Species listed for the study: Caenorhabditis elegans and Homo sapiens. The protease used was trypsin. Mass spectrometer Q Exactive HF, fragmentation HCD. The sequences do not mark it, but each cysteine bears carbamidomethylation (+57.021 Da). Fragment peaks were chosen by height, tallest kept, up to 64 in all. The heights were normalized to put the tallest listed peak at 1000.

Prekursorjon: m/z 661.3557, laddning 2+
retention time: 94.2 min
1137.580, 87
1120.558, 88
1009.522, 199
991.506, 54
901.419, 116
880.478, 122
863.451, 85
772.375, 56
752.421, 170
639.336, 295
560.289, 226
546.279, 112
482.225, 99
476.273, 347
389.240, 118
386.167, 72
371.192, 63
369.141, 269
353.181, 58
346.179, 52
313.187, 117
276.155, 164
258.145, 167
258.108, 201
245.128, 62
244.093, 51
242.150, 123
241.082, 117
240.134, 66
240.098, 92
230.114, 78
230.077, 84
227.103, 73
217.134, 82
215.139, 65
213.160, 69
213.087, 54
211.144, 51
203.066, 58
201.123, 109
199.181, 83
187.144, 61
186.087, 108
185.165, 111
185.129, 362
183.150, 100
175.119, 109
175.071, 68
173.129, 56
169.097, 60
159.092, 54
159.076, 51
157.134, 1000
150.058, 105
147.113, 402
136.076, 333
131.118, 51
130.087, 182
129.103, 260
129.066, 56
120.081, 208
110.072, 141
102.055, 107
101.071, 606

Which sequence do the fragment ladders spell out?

Precursor: m/z 661.3557; charge: 2+; neutral mass: 1320.697 Da.

With water plus a proton (19.018) as the starting point, the y ladder from the C-terminus reads:
y1 147.113: +128.095 = K
y2 276.155: +129.042 = E
y3 389.240: +113.085 = L/I
y4 476.273: +87.033 = S
y5 639.336: +163.063 = Y
y6 752.421: +113.085 = L/I
y7 880.478: +128.057 = Q
y8 1009.522: +129.044 = E
y9 1137.580: +128.058 = Q
Beyond the last y ion, up to the whole peptide (MH+): 184.12 = a gap, perhaps A + L/I

The b ladder begins at 1.007 (a proton) and is read from the N-terminus:
b2 185.129: +184.122 = a gap, perhaps A + L/I
b3 313.187: +128.058 = Q

Putting the steps together: (184.122 Da)QEQLYSLEK. This is not a full sequence. I and L are not distinguished.

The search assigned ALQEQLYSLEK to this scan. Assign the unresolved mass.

- AL: calculated 184.121, observed 184.122
Whole peptide: calculated 1320.693 Da, measured 1320.697.

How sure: 99%
Identified fragments: {"101.071": "Q immonium", "102.055": "E immonium", "129.103": "y1-H2O", "130.087": "y1-NH3", "136.076": "Y immonium", "147.113": "y1", "157.134": "a2", "173.129": "SL-CO internal", "185.129": "b2", "201.123": "SL internal", "230.114": "QE-CO internal", "240.098": "QE-H2O internal", "242.150": "LQ internal", "258.108": "QE internal", "258.145": "y2-H2O", "276.155": "y2", "313.187": "b3", "353.181": "LQE-H2O internal", "371.192": "LQE internal", "386.167": "QEQ internal", "389.240": "y3", "476.273": "y4", "560.289": "y9-H2O^2", "639.336": "y5", "752.421": "y6", "863.451": "y7-NH3", "880.478": "y7", "991.506": "y8-H2O", "1009.522": "y8", "1120.558": "y9-NH3", "1137.580": "y9"}